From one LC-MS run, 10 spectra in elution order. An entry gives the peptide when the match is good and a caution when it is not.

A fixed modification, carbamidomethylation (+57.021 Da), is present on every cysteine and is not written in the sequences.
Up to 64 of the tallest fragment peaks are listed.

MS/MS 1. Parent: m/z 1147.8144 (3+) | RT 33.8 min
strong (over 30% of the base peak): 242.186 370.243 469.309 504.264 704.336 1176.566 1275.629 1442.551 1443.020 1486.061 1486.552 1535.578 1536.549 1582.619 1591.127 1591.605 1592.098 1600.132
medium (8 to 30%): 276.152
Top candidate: LKQVSADDEDDDDEDDDDEVTNEKAEVEEK as its M+2 isotope (prob. 90%)
Mods: none | Neutral mass: 3440.421 Da (M+2 peak) | Order not shown by the fragments: L1-K2, A6-E19, T21-K24, A25-E26, V27-E28, E29-K30
Ion assignments: 242.186 b2+, 276.152 y2+, 370.243 b3+, 469.309 b4+, 504.264 y4+, 704.336 y6+, 1176.566 y10+, 1275.629 y11+, 1442.551 y25++, 1486.061 y26++, 1486.552 y26++ M+1, 1535.578 y27++, 1582.619 b28++, 1591.127 y28-NH3++

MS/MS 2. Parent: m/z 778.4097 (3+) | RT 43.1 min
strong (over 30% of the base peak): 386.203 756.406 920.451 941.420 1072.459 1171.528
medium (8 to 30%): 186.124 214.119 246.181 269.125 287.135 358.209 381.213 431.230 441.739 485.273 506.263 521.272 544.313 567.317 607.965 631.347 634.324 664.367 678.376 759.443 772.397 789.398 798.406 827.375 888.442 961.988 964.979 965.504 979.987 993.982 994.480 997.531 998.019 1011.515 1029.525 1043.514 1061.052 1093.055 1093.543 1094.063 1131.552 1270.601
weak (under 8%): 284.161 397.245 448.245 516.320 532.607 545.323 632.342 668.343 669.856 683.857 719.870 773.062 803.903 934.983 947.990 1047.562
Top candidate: RRGHVFEEQQVAGTPM[Oxidation]FVVK as its M+2 isotope (prob. 90%)
Mods: oxidation on M16 | Neutral mass: 2332.207 Da (M+2 peak) | Order not shown by the fragments: R1-E7, A12-T14, P15-M16
Ion assignments: 246.181 y2+, 441.739 b7++, 506.263 b8++, 634.324 b10++, 683.857 b11++, 756.406 precursor-CH4SO+++, 789.398 b14-H2O++, 798.406 b14++, 920.451 b16++, 965.504 y9+, 993.982 b17++, 994.480 b8-NH3+, 1011.515 b8+, 1043.514 b18++, 1047.562 y10-NH3+, 1093.055 b19++

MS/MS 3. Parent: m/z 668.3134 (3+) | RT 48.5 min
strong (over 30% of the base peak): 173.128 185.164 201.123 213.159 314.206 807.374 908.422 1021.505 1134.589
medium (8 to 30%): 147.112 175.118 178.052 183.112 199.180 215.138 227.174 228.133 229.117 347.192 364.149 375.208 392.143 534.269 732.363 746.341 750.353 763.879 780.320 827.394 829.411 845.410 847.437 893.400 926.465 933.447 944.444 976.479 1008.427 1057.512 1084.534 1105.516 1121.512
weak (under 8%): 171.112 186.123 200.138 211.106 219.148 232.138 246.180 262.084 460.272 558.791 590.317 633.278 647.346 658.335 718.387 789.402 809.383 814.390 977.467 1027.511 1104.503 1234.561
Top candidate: M[Oxidation]NIIGHMQQGGSPTPFDR as its M+1 isotope (prob. 35%)
Neutral mass: 2001.918 Da (M+1 peak)
Ion assignments: 175.118 y1+, 262.084 b2+, 534.269 y4+, 732.363 y6+, 814.390 y15++, 933.447 y9+

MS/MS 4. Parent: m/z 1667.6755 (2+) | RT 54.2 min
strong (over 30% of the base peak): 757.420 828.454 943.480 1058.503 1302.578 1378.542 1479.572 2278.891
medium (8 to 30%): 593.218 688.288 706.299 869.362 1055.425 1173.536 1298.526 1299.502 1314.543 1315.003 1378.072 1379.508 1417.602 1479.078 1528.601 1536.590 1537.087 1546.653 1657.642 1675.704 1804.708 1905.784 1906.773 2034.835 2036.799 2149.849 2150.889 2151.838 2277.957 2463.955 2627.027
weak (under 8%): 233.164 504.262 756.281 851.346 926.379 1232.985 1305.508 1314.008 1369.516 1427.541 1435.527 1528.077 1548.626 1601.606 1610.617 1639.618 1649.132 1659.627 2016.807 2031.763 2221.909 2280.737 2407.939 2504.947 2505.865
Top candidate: FIDSDGAYGEGADETEEEDEDDDAPRKDEL as its M+2 isotope (prob. 99%)
Mods: none | Neutral mass: 3333.336 Da (M+2 peak) | Order not shown by the fragments: F1-D5, G6-A7, G11-A12, P25-R26, E29-L30
Ion assignments: 233.164 a2+, 504.262 y4+, 688.288 b7-H2O+, 706.299 b7+, 757.420 y6+, 828.454 y7+, 851.346 b8-H2O+, 869.362 b8+, 926.379 b9+, 943.480 y8+, 1055.425 b10+, 1058.503 y9+, 1173.536 y10+, 1298.526 b13+, 1302.578 y11+, 1305.508 y23-NH3++, 1314.008 y23++, 1369.516 y25-NH3++, 1378.072 y25++, 1417.602 y12+, 1427.541 b14+, 1479.078 b27++, 1479.572 b27++ M+1, 1528.077 b28-NH3++, 1528.601 b15+, 1536.590 b28++, 1537.087 b28++ M+1, 1546.653 y13+, 1639.618 b16-H2O+, 1657.642 b16+, 1675.704 y14+, 1804.708 y15+, 1905.784 y16+, 1906.773 y16+ M+1, 2016.807 y17-H2O+, 2034.835 y17+, 2149.849 y18+, 2463.955 y22+, 2627.027 y23+

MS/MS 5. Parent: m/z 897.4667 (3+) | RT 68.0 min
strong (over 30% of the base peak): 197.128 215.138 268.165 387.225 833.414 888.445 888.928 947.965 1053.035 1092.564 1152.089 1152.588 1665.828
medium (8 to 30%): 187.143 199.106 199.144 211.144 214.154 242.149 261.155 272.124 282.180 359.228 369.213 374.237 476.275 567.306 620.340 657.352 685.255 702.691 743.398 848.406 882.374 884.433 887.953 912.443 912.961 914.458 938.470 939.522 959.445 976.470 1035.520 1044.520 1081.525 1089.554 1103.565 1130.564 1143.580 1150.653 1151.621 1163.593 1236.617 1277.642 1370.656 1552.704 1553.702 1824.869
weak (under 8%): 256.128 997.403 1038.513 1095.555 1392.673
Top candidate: LTATPTPIAGTPQGFFIQQEDKNSK as its M+1 isotope (prob. 99%)
Mods: none | Neutral mass: 2689.378 Da (M+1 peak) | Order not shown by the fragments: L1-T2, A3-T4, P7-I8, G10-T11, P12-F15, Q19-D21, K22-K25
Ion assignments: 187.143 a2+, 197.128 b2-H2O+, 199.106 internal TP, 211.144 internal PI, 214.154 internal IQ-CO, 215.138 b2+, 242.149 internal IQ, 256.128 internal GTP, 268.165 b3-H2O+, 282.180 internal PIA, 359.228 a4+, 369.213 b4-H2O+, 387.225 b4+, 476.275 y4+, 567.306 b6-H2O+, 833.414 y14++, 848.406 y7+, 912.443 y16++, 947.965 y17++, 959.445 y8-NH3+, 976.470 y8+, 1044.520 y19-NH3++, 1053.035 y19++, 1089.554 y9+, 1103.565 y20++, 1143.580 y21-NH3++, 1152.089 y21++, 1152.588 y21++ M+1, 1236.617 y10+, 1665.828 y14+

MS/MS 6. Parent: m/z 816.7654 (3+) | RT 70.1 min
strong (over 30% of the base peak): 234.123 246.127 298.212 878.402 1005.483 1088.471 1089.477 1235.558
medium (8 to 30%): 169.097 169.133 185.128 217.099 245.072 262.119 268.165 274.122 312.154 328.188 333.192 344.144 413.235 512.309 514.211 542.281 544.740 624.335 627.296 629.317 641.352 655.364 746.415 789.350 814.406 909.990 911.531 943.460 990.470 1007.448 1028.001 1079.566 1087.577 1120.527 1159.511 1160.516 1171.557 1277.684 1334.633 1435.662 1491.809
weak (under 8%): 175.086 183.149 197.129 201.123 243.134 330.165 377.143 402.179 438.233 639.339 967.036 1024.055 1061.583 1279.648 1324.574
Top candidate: CLQNLNNVTIGQDGKLQLGFSK as its M+1 isotope (prob. 70%)
Neutral mass: 2447.274 Da (M+1 peak)
Ion assignments: 246.127 a2+, 274.122 b2+, 402.179 b3+, 438.233 y4+, 639.339 y12++, 746.415 y14++, 909.990 y17++, 1087.577 y20++, 1277.684 y12+, 1491.809 y14+

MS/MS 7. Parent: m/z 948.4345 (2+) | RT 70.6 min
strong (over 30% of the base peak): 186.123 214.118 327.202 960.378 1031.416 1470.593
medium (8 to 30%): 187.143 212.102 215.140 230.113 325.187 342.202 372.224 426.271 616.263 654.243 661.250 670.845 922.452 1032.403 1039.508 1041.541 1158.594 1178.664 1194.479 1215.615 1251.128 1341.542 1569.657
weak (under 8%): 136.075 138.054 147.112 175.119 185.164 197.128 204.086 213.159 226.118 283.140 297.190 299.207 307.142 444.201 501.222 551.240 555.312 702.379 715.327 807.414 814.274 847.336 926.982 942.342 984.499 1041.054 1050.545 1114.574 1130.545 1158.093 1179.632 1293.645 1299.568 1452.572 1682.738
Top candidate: NVLVEFYAPW[Oxidation]CGHCK (prob. 70%); else NVLVEFYAP[Oxidation]WCGHCK (prob. 20%)
These differ only in where the modification sits.
Neutral mass: 1894.854 Da
Ion assignments (best match): 136.075 immonium Y, 147.112 y1+, 185.164 internal VL-CO, 186.123 a2+, 213.159 internal VL, 214.118 b2+, 299.207 a3+, 307.142 y2+, 327.202 b3+, 342.202 internal LVE, 426.271 b4+, 444.201 y3+, 501.222 y4+, 555.312 b5+, 654.243 internal PW[Oxidation]CGH, 661.250 y5+, 702.379 b6+, 814.274 internal PW[Oxidation]CGHC, 960.378 y7+, 1031.416 y8+, 1194.479 y9+, 1341.542 y10+, 1452.572 y11-H2O+, 1470.593 y11+, 1569.657 y12+, 1682.738 y13+

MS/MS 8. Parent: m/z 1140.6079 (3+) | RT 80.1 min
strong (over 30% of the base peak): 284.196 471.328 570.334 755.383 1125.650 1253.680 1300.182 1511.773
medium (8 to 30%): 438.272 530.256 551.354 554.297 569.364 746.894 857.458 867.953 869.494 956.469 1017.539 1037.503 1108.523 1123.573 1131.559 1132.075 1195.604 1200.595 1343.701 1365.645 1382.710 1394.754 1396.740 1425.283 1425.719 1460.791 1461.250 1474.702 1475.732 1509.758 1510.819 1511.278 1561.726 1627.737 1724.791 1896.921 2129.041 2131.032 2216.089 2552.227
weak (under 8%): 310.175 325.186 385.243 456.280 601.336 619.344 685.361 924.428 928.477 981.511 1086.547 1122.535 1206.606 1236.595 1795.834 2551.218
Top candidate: GILITAYSPLGSPDRPWAQ[Deamidated]PGDPSLLEDPKVK as its M+1 isotope (prob. 90%)
Mods: deamidation on Q19 | Neutral mass: 3418.802 Da (M+1 peak) | Order not shown by the fragments: G1-L3, Y7-L10, G11-S12, P13-D14, R15-Q19, P20-D22, P23-D28, P29-K32
Ion assignments: 284.196 b3+, 471.328 y4+, 551.354 b6-H2O+, 569.364 b6+, 1017.539 y18++, 1123.573 y20++, 1125.650 y10+, 1195.604 y22++, 1343.701 b26-H2O++, 1394.754 y13+, 1425.719 y26++, 1461.250 y27++, 1511.773 y28++

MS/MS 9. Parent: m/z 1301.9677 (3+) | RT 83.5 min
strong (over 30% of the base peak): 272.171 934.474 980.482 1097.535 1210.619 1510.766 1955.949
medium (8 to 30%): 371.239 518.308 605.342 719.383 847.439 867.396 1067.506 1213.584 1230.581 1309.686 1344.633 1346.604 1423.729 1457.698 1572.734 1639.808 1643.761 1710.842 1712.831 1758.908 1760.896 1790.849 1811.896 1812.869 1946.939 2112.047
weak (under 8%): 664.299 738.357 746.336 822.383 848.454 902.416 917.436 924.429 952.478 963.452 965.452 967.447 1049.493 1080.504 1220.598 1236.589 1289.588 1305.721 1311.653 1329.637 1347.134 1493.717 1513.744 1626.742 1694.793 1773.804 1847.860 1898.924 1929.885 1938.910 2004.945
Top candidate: KFSFNNEISYNLDAFGVGSTAESNVIYSQNSFVPR as its M+2 isotope (prob. 99%)
Mods: none | Neutral mass: 3902.881 Da (M+2 peak) | Order not shown by the fragments: K1-N6, P34-R35
Ion assignments: 272.171 y2+, 371.239 y3+, 518.308 y4+, 605.342 y5+, 664.299 b11-NH3++, 719.383 y6+, 738.357 b6+, 822.383 b14++, 847.439 y7+, 867.396 b7+, 917.436 y8-NH3+, 924.429 b16++, 934.474 y8+, 963.452 b8-NH3+, 965.452 b17-NH3++, 980.482 b8+, 1049.493 b9-H2O+, 1067.506 b9+, 1080.504 y9-NH3+, 1097.535 y9+, 1210.619 y10+, 1230.581 b10+, 1309.686 y11+, 1344.633 b11+, 1423.729 y12+, 1457.698 b12+, 1493.717 y13-NH3+, 1510.766 y13+, 1572.734 b13+, 1626.742 b14-NH3+, 1639.808 y14+, 1643.761 b14+, 1710.842 y15+, 1773.804 b15-NH3+, 1790.849 b15+, 1811.896 y16+, 1847.860 b16+, 1898.924 y17+, 1929.885 b17-NH3+, 1938.910 y18-NH3+, 1946.939 b17+, 1955.949 y18+, 2112.047 y20+

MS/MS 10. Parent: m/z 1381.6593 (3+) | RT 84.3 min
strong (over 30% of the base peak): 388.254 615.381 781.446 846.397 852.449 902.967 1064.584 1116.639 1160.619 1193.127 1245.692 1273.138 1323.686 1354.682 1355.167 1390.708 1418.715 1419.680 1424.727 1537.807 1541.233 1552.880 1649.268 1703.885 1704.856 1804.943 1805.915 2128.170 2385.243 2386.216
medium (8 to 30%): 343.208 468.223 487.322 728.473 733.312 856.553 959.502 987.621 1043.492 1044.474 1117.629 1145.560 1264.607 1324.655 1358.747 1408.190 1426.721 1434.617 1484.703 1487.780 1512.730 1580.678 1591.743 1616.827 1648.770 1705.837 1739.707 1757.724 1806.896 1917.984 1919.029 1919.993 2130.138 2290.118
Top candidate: IFDGDQGLNTGGMGAYCPCPLLTSEEIEEMKIQVLQK as its M+1 isotope (prob. 95%)
Mods: only the fixed ones | Neutral mass: 4141.956 Da (M+1 peak) | Order not shown by the fragments: I1-G7, G12-M13, G14-A15, P18-C19, P20-L21, L35-K37
Ion assignments: 388.254 y3+, 468.223 internal PCPL, 487.322 y4+, 615.381 y5+, 728.473 y6+, 733.312 b7+, 846.397 b8+, 852.449 y14++, 856.553 y7+, 902.967 y15++, 959.502 y16++, 987.621 y8+, 1043.492 b10-H2O+, 1044.474 b10-NH3+, 1064.584 y18++, 1116.639 y9+, 1193.127 y20++, 1245.692 y10+, 1264.607 y21-NH3++, 1273.138 y21++, 1354.682 y22++, 1358.747 y11+, 1418.715 y24++, 1434.617 b15+, 1512.730 y26++, 1541.233 y27++, 1580.678 b16-NH3+, 1591.743 y28++, 1616.827 y13+, 1648.770 y29++, 1649.268 y29++ M+1, 1703.885 y14+, 1739.707 b17-H2O+, 1757.724 b17+, 1804.943 y15+, 1917.984 y16+, 2128.170 y18+, 2385.243 y20+

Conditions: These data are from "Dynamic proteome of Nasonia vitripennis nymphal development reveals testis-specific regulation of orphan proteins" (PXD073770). Derived from Nasonia vitripennis. Digested with trypsin. Analysis was carried out on Q Exactive HF.